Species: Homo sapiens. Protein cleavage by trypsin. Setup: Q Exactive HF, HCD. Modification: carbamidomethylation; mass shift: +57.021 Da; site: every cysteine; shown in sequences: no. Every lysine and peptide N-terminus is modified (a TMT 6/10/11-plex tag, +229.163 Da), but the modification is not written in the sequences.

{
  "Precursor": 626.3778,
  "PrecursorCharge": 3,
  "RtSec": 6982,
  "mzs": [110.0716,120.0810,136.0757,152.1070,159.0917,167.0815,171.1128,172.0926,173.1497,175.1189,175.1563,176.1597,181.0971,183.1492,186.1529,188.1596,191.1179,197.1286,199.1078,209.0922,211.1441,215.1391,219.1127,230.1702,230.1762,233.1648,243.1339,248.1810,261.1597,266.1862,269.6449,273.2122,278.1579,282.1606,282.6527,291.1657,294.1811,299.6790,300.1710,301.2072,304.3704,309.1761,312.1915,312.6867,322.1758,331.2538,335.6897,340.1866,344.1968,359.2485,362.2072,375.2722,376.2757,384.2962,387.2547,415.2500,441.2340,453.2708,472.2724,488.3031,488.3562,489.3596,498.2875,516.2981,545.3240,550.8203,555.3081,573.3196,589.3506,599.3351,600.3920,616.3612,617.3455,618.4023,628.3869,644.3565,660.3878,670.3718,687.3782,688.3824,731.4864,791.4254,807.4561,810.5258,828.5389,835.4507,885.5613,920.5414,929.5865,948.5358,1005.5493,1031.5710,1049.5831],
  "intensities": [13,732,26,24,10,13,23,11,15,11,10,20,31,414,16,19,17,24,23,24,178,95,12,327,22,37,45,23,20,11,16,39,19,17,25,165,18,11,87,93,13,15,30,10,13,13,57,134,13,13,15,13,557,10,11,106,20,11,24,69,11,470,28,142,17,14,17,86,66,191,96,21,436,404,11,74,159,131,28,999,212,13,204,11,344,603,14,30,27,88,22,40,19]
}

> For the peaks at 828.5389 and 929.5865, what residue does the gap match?
The step is 101.0476; threonine (T) has residue mass 101.0477 and matches it.

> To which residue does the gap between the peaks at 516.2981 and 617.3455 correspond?
Spacing 101.0474 -> threonine (T), residue mass 101.0477.

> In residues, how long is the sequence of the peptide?
Residue count: 13.

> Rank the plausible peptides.
ANTTAFLTPLEIK
Estimated confidence: very strong

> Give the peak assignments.
imm(F) = 120.0810; internal-TP-CO = 171.1128; internal-TP-H2O = 181.0971; internal-PL-CO = 183.1492; internal-AF-CO = 191.1179; internal-LT-H2O = 197.1286; internal-TP = 199.1078; internal-PL = 211.1441; internal-LT = 215.1391; internal-AF = 219.1127; whole tag = 230.1702; internal-FL-CO = 233.1648; internal-LE = 243.1339; internal-FL = 261.1597; a1 = 273.2122; internal-LTP-H2O = 294.1811; b1 = 301.2072; internal-LTP = 312.1915; internal-PLE-H2O = 322.1758; internal-PLE = 340.1866; internal-FLT-H2O = 344.1968; y1-NH3 = 359.2485; internal-FLT = 362.2072; y1 = 376.2757; a2 = 387.2547; b2 = 415.2500; internal-TPLE = 441.2340; internal-PLEI = 453.2708; a3 = 488.3031; y2 = 489.3596; b3-H2O = 498.2875; b3 = 516.2981; a4 = 589.3506; b4-H2O = 599.3351; y3-H2O = 600.3920; b4 = 617.3455; y3 = 618.4023; a5 = 660.3878; b5-H2O = 670.3718; b5 = 688.3824; y4 = 731.4864; a6 = 807.4561; y5-H2O = 810.5258; y5 = 828.5389; b6 = 835.4507; a7 = 920.5414; y6 = 929.5865; b7 = 948.5358; b8-H2O = 1031.5710; b8 = 1049.5831

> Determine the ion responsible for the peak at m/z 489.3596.
m/z 489.3596 is identified as y2, representing the last 2 residues (IK), charge 1+.

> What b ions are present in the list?
b1, b2, b3, b4, b5, b6, b7 and b8.

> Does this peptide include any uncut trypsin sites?
Count: 0.

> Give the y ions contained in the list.
y1, y2, y3, y4, y5 and y6.